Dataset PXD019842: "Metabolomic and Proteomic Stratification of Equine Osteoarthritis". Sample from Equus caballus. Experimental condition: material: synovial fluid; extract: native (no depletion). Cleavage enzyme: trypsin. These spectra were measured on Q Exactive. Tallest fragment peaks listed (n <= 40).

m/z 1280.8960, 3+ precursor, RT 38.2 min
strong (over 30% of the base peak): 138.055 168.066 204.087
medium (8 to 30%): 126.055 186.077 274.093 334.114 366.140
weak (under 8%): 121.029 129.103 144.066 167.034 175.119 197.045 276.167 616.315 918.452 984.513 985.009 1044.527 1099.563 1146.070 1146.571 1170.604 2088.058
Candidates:
1. KVC(+57.02)LDC(+57.02)PLLAPLNDTR carrying about 1956 Da of N-glycan of unsettled composition, 90%
What each peak is: 138.055 [ox HexNAc fragment] | 144.066 [ox HexNAc fragment] | 168.066 [ox HexNAc-2H2O] | 175.119 [y1] | 186.077 [ox HexNAc-H2O] | 204.087 [ox HexNAc] | 276.167 [y2] | 366.140 [ox HexHexNAc] | 616.315 [b5] | 1044.527 [Y1(2+)] | 1099.563 [b9] | 1146.070 [Y2(2+)] | 1146.571 [Y2(2+) isotope] | 1170.604 [b10] | 2088.058 [Y1]